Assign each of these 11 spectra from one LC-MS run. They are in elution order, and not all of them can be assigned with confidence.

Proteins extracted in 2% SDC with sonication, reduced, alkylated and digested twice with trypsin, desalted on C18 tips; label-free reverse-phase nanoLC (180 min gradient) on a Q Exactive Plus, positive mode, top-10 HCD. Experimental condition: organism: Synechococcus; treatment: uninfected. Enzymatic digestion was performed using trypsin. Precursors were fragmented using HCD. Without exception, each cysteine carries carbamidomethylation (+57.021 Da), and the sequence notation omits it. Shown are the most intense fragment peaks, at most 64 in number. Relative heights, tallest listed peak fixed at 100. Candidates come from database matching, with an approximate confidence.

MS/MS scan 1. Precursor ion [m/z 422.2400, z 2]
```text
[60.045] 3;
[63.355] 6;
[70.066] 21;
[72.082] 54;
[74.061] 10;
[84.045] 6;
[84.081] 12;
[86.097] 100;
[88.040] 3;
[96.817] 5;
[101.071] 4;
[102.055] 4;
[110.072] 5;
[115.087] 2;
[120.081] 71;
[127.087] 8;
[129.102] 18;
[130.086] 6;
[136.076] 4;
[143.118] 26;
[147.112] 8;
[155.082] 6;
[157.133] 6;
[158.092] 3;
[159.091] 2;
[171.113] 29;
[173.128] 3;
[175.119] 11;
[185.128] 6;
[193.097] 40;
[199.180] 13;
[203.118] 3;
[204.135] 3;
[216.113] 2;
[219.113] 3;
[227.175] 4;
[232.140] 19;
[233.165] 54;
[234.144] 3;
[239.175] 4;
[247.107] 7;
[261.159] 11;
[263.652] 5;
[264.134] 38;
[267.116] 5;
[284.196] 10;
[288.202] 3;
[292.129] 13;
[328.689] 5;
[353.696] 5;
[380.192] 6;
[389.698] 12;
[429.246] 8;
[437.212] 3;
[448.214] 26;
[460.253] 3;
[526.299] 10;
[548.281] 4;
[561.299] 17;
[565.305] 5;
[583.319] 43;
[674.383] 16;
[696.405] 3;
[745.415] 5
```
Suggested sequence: FLGPPGAGK
Match confidence: 0.90
Molecular formula: C40H62N10O10
Monoisotopic mass: 842.4650 Da
Bonds covered: 6 of 8
Precursor neutral mass: 842.465 Da
Order taken from the database: P5-A7
Identified fragments: 147.11 is y1; 204.14 is y2; 429.25 is y5; 526.30 is y6; 263.65 is y6^2; 583.32 is y7; 696.41 is y8; 261.16 is b2; 129.10 is y1-H2O; 130.09 is y1-NH3; 233.17 is a2; 127.09 is internal GP-CO; 143.12 is internal LG-CO; 155.08 is internal GP; 171.11 is internal LG; 380.19 is internal PPGAG; 70.07 is imm(P); 84.08 is imm(K-NH3); 86.10 is imm(L/I); 120.08 is imm(F)

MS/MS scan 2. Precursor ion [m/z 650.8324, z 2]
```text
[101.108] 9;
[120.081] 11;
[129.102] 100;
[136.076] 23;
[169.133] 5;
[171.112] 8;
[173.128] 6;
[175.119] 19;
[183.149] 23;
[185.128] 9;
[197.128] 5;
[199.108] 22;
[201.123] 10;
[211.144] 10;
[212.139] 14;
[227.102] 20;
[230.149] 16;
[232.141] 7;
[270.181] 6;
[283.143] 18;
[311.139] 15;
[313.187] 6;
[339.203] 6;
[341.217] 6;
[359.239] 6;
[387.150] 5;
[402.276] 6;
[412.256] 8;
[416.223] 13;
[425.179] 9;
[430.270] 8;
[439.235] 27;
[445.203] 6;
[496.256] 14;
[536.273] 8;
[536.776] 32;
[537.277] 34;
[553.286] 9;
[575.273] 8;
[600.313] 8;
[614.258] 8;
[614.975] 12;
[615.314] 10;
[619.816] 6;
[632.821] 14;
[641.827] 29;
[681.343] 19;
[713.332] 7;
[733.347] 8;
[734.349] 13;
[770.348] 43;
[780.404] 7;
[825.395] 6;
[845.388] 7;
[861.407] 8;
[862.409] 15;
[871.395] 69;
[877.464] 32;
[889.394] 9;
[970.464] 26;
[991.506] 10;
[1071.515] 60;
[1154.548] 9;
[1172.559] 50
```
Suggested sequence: KTTVTGVEM[Dioxidation]FR
Match confidence: 0.85
Molecular formula: C55H93N15O19S
Monoisotopic mass: 1299.6493 Da
Bonds covered: 8 of 10
Precursor neutral mass: 1299.650 Da
Order taken from the database: E8-F10
Identified fragments: 175.12 is y1; 614.26 is y4; 713.33 is y5; 770.35 is y6; 871.40 is y7; 970.46 is y8; 1071.52 is y9; 1172.56 is y10; 230.15 is b2; 1154.55 is y10-H2O; 212.14 is b2-H2O; 313.19 is b3-H2O; 412.26 is b4-H2O; 101.11 is a1; 641.83 is precursor-H2O^2; 120.08 is imm(F)

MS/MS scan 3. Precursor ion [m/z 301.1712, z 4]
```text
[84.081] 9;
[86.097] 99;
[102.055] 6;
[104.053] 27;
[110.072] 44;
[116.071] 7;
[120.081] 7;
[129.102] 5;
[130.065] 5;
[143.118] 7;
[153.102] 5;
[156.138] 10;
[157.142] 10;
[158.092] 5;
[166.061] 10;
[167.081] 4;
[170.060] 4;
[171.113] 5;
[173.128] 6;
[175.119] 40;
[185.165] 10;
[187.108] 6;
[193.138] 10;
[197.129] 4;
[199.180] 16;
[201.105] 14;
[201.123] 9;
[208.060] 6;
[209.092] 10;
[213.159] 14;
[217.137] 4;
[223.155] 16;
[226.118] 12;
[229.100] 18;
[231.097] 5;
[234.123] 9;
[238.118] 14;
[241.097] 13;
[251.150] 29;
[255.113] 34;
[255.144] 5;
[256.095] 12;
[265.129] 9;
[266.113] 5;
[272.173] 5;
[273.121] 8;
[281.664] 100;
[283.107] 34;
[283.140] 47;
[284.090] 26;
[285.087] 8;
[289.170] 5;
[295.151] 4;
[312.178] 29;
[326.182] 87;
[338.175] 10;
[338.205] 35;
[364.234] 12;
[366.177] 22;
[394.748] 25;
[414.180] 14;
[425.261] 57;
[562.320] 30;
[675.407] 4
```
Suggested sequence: KN[Ammonia-loss]GMLLHIHR
Match confidence: 0.75
Precursor neutral mass: 1200.656 Da
Identified fragments: 175.12 is y1; 312.18 is y2; 425.26 is y3; 562.32 is y4; 281.66 is y4^2; 675.41 is y5; 338.21 is y5^2; 394.75 is y6^2; 226.12 is b2; 283.14 is b3; 414.18 is b4; 158.09 is y1-NH3; 295.15 is y2-NH3; 209.09 is b2-NH3; 265.13 is b3-H2O; 266.11 is b3-NH3; 255.14 is a3; 223.16 is internal LH-CO; 251.15 is internal LH; 364.23 is internal LLH; 84.08 is imm(K-NH3); 86.10 is imm(L/I); 104.05 is imm(M); 110.07 is imm(H)

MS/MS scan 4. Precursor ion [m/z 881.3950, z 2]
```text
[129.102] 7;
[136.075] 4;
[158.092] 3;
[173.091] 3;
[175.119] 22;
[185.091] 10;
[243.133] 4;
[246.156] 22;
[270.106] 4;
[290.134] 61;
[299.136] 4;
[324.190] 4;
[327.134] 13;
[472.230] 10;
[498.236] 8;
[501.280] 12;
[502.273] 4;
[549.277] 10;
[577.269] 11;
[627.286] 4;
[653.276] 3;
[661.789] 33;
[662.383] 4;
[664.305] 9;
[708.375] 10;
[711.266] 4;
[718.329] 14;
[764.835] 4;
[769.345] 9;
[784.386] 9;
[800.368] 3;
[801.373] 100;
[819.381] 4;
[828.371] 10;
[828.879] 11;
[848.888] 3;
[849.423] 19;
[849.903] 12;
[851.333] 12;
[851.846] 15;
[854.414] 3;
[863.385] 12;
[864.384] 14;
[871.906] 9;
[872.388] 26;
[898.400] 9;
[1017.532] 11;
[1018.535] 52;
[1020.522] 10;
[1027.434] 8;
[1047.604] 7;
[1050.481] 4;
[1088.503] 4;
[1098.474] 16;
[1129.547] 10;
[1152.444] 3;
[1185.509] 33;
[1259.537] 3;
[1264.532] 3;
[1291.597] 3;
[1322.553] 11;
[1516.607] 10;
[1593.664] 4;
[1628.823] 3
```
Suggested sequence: YYLHSAEEAAEHN[Deamidated]AR
Match confidence: 0.99
Molecular formula: C76H108N22O27
Monoisotopic mass: 1760.7754 Da
Bonds covered: 11 of 14
Precursor neutral mass: 1760.775 Da
Order taken from the database: H12-N13
Identified fragments: 175.12 is y1; 246.16 is y2; 498.24 is y4; 627.29 is y5; 769.35 is y7; 898.40 is y8; 1027.43 is y9; 1098.47 is y10; 1185.51 is y11; 1322.55 is y12; 661.79 is y12^2; 718.33 is y13^2; 327.13 is b2; 577.27 is b4; 664.31 is b5; 864.38 is b7; 1264.53 is b11; 1516.61 is b13; 158.09 is y1-NH3; 653.28 is y12-NH3^2; 299.14 is a2; 549.28 is a4; 872.39 is precursor-H2O^2; 136.08 is imm(Y)

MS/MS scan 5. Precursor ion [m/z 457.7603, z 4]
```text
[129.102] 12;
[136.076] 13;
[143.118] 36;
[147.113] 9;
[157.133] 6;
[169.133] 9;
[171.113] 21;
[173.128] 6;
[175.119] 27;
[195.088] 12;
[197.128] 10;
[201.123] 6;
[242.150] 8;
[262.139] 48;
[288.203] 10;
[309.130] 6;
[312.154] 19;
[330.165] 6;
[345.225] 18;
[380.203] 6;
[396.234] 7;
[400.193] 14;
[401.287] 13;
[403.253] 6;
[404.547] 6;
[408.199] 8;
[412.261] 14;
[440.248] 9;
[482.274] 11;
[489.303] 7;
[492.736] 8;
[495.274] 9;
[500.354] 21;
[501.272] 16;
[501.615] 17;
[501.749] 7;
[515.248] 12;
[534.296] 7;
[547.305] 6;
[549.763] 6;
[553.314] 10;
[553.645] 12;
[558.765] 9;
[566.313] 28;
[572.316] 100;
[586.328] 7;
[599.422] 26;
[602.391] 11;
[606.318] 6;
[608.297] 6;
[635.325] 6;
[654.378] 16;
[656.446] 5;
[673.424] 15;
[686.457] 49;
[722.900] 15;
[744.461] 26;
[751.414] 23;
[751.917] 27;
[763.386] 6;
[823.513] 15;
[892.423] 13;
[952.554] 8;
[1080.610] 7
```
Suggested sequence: IGGVGHNLQEHSVVLIR
Match confidence: 0.99
Molecular formula: C80H134N26O23
Monoisotopic mass: 1827.0115 Da
Bonds covered: 16 of 16
Precursor neutral mass: 1827.012 Da
Order taken from the database: none
Identified fragments: 175.12 is y1; 288.20 is y2; 401.29 is y3; 500.35 is y4; 599.42 is y5; 686.46 is y6; 823.51 is y7; 412.26 is y7^2; 952.55 is y8; 1080.61 is y9; 654.38 is y11^2; 722.90 is y12^2; 482.27 is y12^3; 751.41 is y13^2; 501.27 is y13^3; 534.30 is y14^3; 553.31 is y15^3; 572.32 is y16^3; 171.11 is b2; 635.33 is b7; 403.25 is y7-H2O^2; 143.12 is a2; 195.09 is internal GH; 242.15 is internal LQ; 309.13 is internal GHN; 408.20 is internal VGHN; 553.65 is y15^3 iso1; 751.92 is y13^2 iso1

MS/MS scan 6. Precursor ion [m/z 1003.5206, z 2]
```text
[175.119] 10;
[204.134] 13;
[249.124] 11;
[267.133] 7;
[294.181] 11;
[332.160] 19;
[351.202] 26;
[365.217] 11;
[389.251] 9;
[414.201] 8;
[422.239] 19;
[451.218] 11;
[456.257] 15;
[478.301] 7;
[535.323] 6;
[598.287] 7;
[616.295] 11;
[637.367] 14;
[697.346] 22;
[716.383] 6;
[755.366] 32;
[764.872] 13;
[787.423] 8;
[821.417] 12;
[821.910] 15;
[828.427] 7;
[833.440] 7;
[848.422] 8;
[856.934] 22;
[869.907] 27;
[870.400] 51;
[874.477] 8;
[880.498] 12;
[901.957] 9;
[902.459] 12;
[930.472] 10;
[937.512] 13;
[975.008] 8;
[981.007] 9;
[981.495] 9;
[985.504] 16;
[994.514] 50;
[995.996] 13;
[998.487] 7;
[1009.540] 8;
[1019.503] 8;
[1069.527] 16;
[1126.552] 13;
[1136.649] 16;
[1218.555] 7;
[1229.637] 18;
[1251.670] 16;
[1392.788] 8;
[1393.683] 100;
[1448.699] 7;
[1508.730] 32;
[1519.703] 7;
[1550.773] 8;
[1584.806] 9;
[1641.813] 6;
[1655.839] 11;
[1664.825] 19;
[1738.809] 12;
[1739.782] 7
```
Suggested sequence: unassigned
Precursor neutral mass: 2005.027 Da

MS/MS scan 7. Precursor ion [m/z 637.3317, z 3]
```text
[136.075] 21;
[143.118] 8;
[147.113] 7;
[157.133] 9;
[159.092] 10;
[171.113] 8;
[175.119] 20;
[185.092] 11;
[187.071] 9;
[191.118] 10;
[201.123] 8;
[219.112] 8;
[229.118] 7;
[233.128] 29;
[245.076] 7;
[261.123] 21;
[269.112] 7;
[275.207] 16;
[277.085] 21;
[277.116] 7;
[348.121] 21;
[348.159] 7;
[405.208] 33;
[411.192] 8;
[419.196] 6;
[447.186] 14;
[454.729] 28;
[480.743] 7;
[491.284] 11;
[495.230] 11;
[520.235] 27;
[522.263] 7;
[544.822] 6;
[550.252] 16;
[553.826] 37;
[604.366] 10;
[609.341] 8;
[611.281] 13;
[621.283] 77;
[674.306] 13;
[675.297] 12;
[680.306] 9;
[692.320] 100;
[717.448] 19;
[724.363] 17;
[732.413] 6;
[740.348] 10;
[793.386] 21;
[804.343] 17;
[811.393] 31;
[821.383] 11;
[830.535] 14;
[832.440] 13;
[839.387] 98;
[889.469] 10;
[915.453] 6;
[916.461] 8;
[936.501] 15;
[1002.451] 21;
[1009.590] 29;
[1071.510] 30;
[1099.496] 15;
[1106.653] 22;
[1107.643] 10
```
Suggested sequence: M[Oxidation]EAVLDEP[Oxidation]YILLTDKK
Match confidence: 0.55
Precursor neutral mass: 1908.973 Da
Identified fragments: 147.11 is y1; 275.21 is y2; 491.28 is y4; 604.37 is y5; 717.45 is y6; 830.54 is y7; 1106.65 is y9; 553.83 is y9^2; 277.09 is b2; 348.12 is b3; 447.19 is b4; 675.30 is b6; 804.34 is b7; 544.82 is y9-H2O^2; 609.34 is y10-H2O^2; 740.35 is b7-CH4SO; 419.20 is a4; 136.08 is imm(Y)

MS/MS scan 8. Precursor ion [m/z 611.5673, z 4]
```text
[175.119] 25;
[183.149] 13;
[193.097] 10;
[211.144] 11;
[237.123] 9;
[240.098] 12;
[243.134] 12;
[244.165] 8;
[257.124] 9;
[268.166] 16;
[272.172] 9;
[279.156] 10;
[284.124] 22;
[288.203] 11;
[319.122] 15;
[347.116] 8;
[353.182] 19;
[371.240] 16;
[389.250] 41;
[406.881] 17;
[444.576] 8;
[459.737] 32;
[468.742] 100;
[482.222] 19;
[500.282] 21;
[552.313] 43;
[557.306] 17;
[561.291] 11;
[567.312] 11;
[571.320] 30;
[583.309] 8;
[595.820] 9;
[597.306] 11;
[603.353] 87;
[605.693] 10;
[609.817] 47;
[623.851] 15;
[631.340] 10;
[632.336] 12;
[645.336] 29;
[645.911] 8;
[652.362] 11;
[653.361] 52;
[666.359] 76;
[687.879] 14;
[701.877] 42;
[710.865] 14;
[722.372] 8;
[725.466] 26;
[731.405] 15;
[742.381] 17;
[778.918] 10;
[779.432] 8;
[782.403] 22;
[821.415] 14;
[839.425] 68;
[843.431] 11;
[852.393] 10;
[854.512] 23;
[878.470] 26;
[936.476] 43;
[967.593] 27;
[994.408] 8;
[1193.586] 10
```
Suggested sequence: unassigned
Precursor neutral mass: 2442.240 Da

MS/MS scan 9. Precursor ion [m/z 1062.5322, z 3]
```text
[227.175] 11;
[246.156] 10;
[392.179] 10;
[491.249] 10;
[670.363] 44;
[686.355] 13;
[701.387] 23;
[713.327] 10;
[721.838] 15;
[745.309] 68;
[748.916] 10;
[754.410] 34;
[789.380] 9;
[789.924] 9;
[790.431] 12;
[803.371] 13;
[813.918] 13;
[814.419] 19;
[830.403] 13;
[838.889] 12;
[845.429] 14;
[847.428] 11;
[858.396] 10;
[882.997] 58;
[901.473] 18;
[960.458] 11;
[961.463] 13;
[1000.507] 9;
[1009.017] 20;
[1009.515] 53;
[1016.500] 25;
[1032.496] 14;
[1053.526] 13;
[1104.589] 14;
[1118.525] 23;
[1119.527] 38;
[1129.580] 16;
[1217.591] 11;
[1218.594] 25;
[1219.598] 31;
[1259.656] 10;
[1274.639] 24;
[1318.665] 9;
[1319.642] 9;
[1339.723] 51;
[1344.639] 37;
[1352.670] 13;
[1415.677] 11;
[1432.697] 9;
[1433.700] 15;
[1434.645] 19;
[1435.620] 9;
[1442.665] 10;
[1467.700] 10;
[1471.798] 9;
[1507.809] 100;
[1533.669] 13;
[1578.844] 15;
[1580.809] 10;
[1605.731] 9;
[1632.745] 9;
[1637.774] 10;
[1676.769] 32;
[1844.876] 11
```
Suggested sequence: LLEGDRGPNTGGM[Oxidation]GAYAPAPLLDAEGLEQVR picked at isotope +2
Match confidence: 0.90
Molecular formula: C136H219N39O47S
Monoisotopic mass: 3182.5666 Da
Bonds covered: 11 of 30
Precursor neutral mass: 3184.575 Da (M+2 peak)
Order taken from the database: E3-T10, M13-A15, P18-A19, P20-L21, A24-E25, G26-R31
Identified fragments: 701.39 is y6; 901.47 is y8; 1016.50 is y9; 1129.58 is y10; 1339.72 is y12; 670.36 is y12^2; 1507.81 is y14; 754.41 is y14^2; 1578.84 is y15; 789.92 is y15^2; 1009.02 is y19^2; 227.18 is b2; 1053.53 is b10; 1442.67 is b15; 721.84 is b15^2; 1605.73 is b16; 803.37 is b16^2; 1676.77 is b17; 838.89 is b17^2; 1844.88 is b19; 1319.64 is y26-H2O^2; 713.33 is b15-NH3^2; 790.43 is y15^2 iso1; 1009.52 is y19^2 iso1

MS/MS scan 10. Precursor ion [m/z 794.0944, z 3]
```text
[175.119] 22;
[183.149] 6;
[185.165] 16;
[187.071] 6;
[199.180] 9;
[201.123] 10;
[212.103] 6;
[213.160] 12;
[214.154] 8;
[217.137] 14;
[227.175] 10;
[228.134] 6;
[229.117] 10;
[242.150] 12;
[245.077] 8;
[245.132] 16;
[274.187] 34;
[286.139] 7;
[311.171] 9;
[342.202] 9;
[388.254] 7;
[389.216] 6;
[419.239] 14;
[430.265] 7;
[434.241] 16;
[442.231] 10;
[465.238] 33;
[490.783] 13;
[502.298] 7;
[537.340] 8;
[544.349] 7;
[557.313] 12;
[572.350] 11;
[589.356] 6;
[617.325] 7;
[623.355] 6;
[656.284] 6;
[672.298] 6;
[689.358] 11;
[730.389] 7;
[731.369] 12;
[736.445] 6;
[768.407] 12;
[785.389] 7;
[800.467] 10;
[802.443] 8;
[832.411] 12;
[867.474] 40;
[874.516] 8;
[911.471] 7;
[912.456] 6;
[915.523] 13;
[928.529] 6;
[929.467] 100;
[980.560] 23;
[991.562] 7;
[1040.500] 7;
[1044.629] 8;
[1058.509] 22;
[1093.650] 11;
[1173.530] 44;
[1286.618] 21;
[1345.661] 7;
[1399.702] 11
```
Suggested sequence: MLIQAPNVLLLDEPTNDLDVR picked at isotope +1
Match confidence: 0.99
Molecular formula: C104H175N27O34S
Monoisotopic mass: 2378.2515 Da
Bonds covered: 16 of 20
Precursor neutral mass: 2379.261 Da (M+1 peak)
Order taken from the database: M1-L2, I3-A5, P6-N7
Identified fragments: 175.12 is y1; 274.19 is y2; 389.22 is y3; 502.30 is y4; 617.33 is y5; 731.37 is y6; 832.41 is y7; 929.47 is y8; 465.24 is y8^2; 1058.51 is y9; 1173.53 is y10; 1286.62 is y11; 1399.70 is y12; 245.13 is b2; 557.31 is b5; 768.41 is b7; 867.47 is b8; 980.56 is b9; 1093.65 is b10; 1040.50 is y9-H2O; 217.14 is a2; 185.17 is internal VL-CO; 199.18 is internal LI-CO; 201.12 is internal LD-CO; 212.10 is internal PN; 213.16 is internal VL; 214.15 is internal IQ-CO; 227.18 is internal LI; 229.12 is internal LD; 242.15 is internal IQ; 245.08 is internal DE; 311.17 is internal PNV; 342.20 is internal LLD; 537.34 is internal PNVLL; 656.28 is internal PTNDLD

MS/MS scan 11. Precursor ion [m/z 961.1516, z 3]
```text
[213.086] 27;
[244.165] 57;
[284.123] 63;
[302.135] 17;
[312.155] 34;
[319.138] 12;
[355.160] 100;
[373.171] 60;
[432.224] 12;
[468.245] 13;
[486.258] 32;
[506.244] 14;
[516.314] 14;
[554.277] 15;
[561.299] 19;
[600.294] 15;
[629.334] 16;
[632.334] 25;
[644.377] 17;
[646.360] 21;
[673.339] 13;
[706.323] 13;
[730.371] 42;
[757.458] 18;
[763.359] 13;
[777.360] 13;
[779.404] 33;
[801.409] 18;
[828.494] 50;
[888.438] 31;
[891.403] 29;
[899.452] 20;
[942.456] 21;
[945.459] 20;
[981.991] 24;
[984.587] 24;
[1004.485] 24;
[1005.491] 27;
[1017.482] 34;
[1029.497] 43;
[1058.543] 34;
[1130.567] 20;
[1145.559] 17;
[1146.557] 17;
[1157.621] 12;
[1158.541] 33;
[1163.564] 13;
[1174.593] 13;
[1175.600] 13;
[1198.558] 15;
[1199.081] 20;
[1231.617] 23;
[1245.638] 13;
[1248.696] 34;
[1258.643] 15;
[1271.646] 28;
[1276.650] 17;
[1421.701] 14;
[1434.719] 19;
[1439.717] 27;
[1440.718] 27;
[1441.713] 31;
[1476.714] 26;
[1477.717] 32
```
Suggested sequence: LGPFDYLAQGTLYPDVIESAGTNVDPK picked at isotope +1
Match confidence: 0.90
Molecular formula: C131H198N30O43
Monoisotopic mass: 2879.4229 Da
Bonds covered: 9 of 26
Precursor neutral mass: 2880.433 Da (M+1 peak)
Order taken from the database: L1-T11, P14-V16, G21-D25, P26-K27
Identified fragments: 244.17 is y2; 730.37 is y7; 801.41 is y8; 888.44 is y9; 1017.48 is y10; 1130.57 is y11; 1441.71 is y14; 1163.56 is b11; 1276.65 is b12; 1439.72 is b13; 1029.50 is y20-NH3^2; 1145.56 is b11-H2O; 1258.64 is b12-H2O; 1421.70 is b13-H2O; 1440.72 is precursor^2; 312.16 is internal PDV; 554.28 is internal PDVIE; 1146.56 is b11-H2O iso1